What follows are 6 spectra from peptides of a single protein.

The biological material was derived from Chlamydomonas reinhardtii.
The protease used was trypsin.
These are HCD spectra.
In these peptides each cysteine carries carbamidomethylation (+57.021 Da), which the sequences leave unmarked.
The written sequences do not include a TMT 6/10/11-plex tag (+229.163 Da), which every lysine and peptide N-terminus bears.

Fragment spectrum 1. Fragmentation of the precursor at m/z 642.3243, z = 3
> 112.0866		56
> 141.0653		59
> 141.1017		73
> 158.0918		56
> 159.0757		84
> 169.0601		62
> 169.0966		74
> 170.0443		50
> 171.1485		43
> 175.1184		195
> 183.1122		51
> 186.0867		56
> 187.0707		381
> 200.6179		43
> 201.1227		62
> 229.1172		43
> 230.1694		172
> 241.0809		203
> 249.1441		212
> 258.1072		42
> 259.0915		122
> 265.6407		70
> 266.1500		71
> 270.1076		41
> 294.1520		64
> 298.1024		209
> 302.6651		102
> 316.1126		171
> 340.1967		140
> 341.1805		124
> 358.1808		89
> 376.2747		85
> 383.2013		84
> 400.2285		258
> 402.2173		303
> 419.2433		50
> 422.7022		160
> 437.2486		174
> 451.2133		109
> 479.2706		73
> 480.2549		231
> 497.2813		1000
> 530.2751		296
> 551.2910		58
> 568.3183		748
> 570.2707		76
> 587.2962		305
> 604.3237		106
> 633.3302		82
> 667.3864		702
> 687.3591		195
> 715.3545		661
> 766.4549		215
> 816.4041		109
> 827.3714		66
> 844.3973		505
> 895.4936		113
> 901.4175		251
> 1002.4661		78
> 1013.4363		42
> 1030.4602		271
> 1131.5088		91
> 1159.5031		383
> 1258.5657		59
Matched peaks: 175.1184 [y1+ +R]; 400.2285 [y4+ +PAG]; 200.6179 [y4++]; 497.2813 [y5+ +P]; 249.1441 [y5++]; 568.3183 [y6+ +A]; 667.3864 [y7+ +V]; 766.4549 [y8+ +V]; 895.4936 [y9+ +E]; 402.2173 [b2+ +GD]; 530.2751 [b3+ +Q]; 587.2962 [b4+ +G]; 715.3545 [b5+ +Q]; 844.3973 [b6+ +E]; 901.4175 [b7+ +G]; 1030.4602 [b8+ +E]; 1159.5031 [b9+ +E]; 1258.5657 [b10+ +V]; 158.0918 [y1-NH3+]; 383.2013 [y4-NH3+]; 480.2549 [y5-NH3+]; 551.2910 [y6-NH3+]; 570.2707 [b4-NH3+]; 827.3714 [b6-NH3+]; 1013.4363 [b8-NH3+]; 687.3591 [a5+]; 816.4041 [a6+]; 1002.4661 [a8+]; 1131.5088 [a9+]; 141.1017 [internal AP-CO]; 159.0757 [internal EG-CO]; 169.0601 [internal EG-H2O]; 169.0966 [internal AP]; 186.0867 [internal QG]; 187.0707 [internal EG]; 201.1227 [internal EV-CO]; 229.1172 [internal EV]; 241.0809 [internal EE-H2O]; 258.1072 [internal QE]; 259.0915 [internal EE]; 266.1500 [internal APP]; 298.1024 [internal EGE-H2O]; 316.1126 [internal EGE]; 112.0866 [immonium R-NH3]; 230.1694 [whole tag]
Proposed peptides:
1. GDQGQEGEEVVAPPAGR	secure, 99%

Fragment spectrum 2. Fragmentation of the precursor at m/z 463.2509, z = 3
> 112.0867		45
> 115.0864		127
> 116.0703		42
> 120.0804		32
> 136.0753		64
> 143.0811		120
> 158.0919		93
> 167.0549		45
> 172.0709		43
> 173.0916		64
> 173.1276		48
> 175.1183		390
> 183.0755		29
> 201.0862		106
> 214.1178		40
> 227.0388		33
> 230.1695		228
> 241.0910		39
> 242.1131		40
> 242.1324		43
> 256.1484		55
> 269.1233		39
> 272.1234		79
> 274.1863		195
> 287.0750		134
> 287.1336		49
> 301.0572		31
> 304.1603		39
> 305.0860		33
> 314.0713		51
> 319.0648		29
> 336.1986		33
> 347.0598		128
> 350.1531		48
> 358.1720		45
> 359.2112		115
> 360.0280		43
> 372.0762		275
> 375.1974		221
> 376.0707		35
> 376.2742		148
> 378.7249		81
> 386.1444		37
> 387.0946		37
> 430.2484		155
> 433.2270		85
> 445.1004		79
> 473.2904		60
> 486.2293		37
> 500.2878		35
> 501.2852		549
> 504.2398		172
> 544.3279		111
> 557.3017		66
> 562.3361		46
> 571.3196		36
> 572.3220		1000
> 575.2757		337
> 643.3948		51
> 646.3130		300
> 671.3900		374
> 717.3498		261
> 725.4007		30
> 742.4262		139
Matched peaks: 175.1183 [y1+ +R]; 304.1603 [y2+ +E]; 375.1974 [y3+ +A]; 504.2398 [y4+ +E]; 575.2757 [y5+ +A]; 646.3130 [y6+ +A]; 717.3498 [y7+ +A]; 359.2112 [b1+ +E]; 430.2484 [b2+ +A]; 501.2852 [b3+ +A]; 572.3220 [b4+ +A]; 671.3900 [b5+ +V]; 742.4262 [b6+ +A]; 158.0919 [y1-NH3+]; 287.1336 [y2-NH3+]; 358.1720 [y3-NH3+]; 486.2293 [y4-H2O+]; 473.2904 [a3+]; 544.3279 [a4+]; 643.3948 [a5+]; 115.0864 [internal AA-CO]; 143.0811 [internal AA]; 173.0916 [internal AE-CO]; 183.0755 [internal AE-H2O]; 201.0862 [internal AE]; 214.1178 [internal AAA]; 272.1234 [internal AAE]; 112.0867 [immonium R-NH3]; 230.1695 [whole tag]
Proposed peptides:
1. EAAAVAAAEAER	secure, 99%

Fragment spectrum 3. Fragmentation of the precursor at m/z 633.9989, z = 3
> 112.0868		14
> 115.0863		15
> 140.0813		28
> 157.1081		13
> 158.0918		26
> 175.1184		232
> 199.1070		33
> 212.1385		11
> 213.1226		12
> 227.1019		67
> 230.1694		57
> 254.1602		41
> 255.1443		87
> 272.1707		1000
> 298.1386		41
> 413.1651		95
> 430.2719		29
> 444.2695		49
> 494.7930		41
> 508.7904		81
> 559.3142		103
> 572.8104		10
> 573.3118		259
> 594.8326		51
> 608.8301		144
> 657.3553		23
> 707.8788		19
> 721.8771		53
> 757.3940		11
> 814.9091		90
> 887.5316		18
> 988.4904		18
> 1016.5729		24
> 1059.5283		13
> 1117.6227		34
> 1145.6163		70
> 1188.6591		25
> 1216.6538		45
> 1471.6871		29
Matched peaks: 175.1184 [y1+ +R]; 272.1707 [y2+ +P]; 887.5316 [b5+]; 444.2695 [b5++]; 1016.5729 [b6+ +E]; 508.7904 [b6++]; 1145.6163 [b7+ +E]; 573.3118 [b7++]; 1216.6538 [b8+ +A]; 608.8301 [b8++]; 657.3553 [b9++ +P]; 721.8771 [b10++ +E]; 757.3940 [b11++ +A]; 814.9091 [b12++ +D]; 157.1081 [y1-H2O+]; 158.0918 [y1-NH3+]; 254.1602 [y2-H2O+]; 255.1443 [y2-NH3+]; 1117.6227 [a7+]; 1188.6591 [a8+]; 199.1070 [internal PE-CO]; 227.1019 [internal PE]; 298.1386 [internal EAP]; 413.1651 [internal PEAD]; 112.0868 [immonium R-NH3]; 230.1694 [whole tag]
Proposed peptides:
1. GKGGEEEAPEADPR	secure, 99%

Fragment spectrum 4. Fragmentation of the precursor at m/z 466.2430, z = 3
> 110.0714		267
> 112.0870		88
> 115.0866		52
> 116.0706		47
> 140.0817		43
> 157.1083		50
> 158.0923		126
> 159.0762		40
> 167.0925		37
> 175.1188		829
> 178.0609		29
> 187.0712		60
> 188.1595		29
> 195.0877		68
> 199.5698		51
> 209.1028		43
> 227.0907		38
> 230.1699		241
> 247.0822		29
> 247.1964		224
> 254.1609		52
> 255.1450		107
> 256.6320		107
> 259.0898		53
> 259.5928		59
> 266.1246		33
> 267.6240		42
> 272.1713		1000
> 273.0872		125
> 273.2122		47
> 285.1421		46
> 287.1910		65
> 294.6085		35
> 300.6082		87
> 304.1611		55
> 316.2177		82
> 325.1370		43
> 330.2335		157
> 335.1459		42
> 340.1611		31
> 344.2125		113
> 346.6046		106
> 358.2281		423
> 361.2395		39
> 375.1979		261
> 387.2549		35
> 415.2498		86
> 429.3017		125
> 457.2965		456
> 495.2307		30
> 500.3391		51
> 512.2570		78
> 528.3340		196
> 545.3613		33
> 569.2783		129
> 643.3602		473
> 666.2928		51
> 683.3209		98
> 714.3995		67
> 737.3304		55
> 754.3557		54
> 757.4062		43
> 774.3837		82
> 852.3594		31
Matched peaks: 175.1188 [y1+ +R]; 304.1611 [y2+ +E]; 375.1979 [y3+ +A]; 512.2570 [y4+ +H]; 256.6320 [y4++]; 569.2783 [y5+ +G]; 285.1421 [y5++]; 683.3209 [y6+ +N]; 754.3557 [y7+ +A]; 287.1910 [b1+ +G]; 358.2281 [b2+ +A]; 457.2965 [b3+ +V]; 528.3340 [b4+ +A]; 643.3602 [b5+ +D]; 714.3995 [b6+ +A]; 157.1083 [y1-H2O+]; 158.0923 [y1-NH3+]; 495.2307 [y4-NH3+]; 666.2928 [y6-NH3+]; 737.3304 [y7-NH3+]; 852.3594 [y8-NH3+]; 330.2335 [a2+]; 429.3017 [a3+]; 500.3391 [a4+]; 159.0762 [internal AD-CO]; 167.0925 [internal GH-CO]; 187.0712 [internal AD]; 195.0877 [internal GH]; 209.1028 [internal HA]; 266.1246 [internal GHA]; 110.0714 [immonium H]; 112.0870 [immonium R-NH3]; 230.1699 [whole tag]
Proposed peptides:
1. GAVADANGHAER	secure, 99%

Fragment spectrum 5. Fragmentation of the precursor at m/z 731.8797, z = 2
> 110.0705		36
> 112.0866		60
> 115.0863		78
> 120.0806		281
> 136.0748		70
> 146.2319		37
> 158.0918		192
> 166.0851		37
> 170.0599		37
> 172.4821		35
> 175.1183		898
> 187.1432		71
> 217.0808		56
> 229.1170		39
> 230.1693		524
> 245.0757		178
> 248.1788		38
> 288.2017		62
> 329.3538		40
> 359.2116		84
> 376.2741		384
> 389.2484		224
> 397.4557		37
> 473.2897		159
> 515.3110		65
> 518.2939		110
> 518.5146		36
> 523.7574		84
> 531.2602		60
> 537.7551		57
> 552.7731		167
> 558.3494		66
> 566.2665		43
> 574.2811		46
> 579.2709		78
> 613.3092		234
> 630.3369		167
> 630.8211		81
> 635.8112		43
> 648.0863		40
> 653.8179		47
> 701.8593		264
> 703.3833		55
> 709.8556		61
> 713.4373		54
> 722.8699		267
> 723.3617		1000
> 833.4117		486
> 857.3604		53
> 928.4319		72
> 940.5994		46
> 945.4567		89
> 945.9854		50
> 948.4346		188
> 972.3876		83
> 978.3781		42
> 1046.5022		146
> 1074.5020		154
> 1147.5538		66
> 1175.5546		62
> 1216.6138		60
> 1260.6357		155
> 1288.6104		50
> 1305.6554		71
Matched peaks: 175.1183 [y1+ +R]; 288.2017 [y2+ +L]; 389.2484 [y3+ +T]; 518.2939 [y4+ +E]; 833.4117 [y6+ +WE]; 948.4346 [y7+ +D]; 552.7731 [y8++ +R]; 359.2116 [b1+ +E]; 515.3110 [b2+ +R]; 630.3369 [b3+ +D]; 945.4567 [b5+ +WE]; 1074.5020 [b6+ +E]; 537.7551 [b6++]; 1175.5546 [b7+ +T]; 158.0918 [y1-NH3+]; 613.3092 [b3-NH3+]; 928.4319 [b5-NH3+]; 579.2709 [b7-H2O++]; 635.8112 [b8-H2O++]; 1046.5022 [a6+]; 1147.5538 [a7+]; 722.8699 [parent-H2O++]; 723.3617 [parent-NH3++]; 112.0866 [immonium R-NH3]; 230.1693 [whole tag]
Proposed peptides:
1. ERDWEETLR	secure, 99%

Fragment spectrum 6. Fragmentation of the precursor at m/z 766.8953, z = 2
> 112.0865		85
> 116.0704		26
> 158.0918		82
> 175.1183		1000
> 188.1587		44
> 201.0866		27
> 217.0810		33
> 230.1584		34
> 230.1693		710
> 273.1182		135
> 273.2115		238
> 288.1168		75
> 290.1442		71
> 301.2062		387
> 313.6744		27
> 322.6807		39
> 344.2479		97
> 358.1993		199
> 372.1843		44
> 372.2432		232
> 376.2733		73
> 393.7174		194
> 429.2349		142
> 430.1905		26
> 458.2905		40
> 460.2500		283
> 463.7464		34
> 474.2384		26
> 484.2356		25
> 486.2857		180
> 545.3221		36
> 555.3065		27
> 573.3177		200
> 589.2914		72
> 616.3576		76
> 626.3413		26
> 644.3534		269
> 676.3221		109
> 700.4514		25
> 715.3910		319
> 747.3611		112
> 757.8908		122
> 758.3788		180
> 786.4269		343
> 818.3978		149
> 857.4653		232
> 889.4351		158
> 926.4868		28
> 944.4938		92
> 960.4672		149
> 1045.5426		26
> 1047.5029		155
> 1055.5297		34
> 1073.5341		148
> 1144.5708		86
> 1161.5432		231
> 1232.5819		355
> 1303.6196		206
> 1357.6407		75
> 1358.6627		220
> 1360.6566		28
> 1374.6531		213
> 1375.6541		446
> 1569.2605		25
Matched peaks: 175.1183 [y1+ +R]; 290.1442 [y2+ +D]; 460.2500 [y4+ +AV]; 589.2914 [y5+ +E]; 676.3221 [y6+ +S]; 747.3611 [y7+ +A]; 818.3978 [y8+ +A]; 889.4351 [y9+ +A]; 960.4672 [y10+ +A]; 1047.5029 [y11+ +S]; 1161.5432 [y12+ +N]; 1232.5819 [y13+ +A]; 301.2062 [b1+ +A]; 372.2432 [b2+ +A]; 486.2857 [b3+ +N]; 573.3177 [b4+ +S]; 644.3534 [b5+ +A]; 715.3910 [b6+ +A]; 786.4269 [b7+ +A]; 857.4653 [b8+ +A]; 944.4938 [b9+ +S]; 1073.5341 [b10+ +E]; 1144.5708 [b11+ +A]; 1358.6627 [b13+ +VD]; 158.0918 [y1-NH3+]; 273.1182 [y2-NH3+]; 372.1843 [y3-NH3+]; 555.3065 [b4-H2O+]; 626.3413 [b5-H2O+]; 926.4868 [b9-H2O+]; 1055.5297 [b10-H2O+]; 273.2115 [a1+]; 344.2479 [a2+]; 458.2905 [a3+]; 545.3221 [a4+]; 616.3576 [a5+]; 1045.5426 [a10+]; 757.8908 [parent-H2O++]; 758.3788 [parent-NH3++]; 201.0866 [internal EA]; 217.0810 [internal SE]; 288.1168 [internal ASE]; 112.0865 [immonium R-NH3]; 230.1693 [whole tag]
Proposed peptides:
1. AANSAAAASEAVDR	secure, 99%

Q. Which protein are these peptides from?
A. Central pair complex 1 (CPC1, Q6J4H1).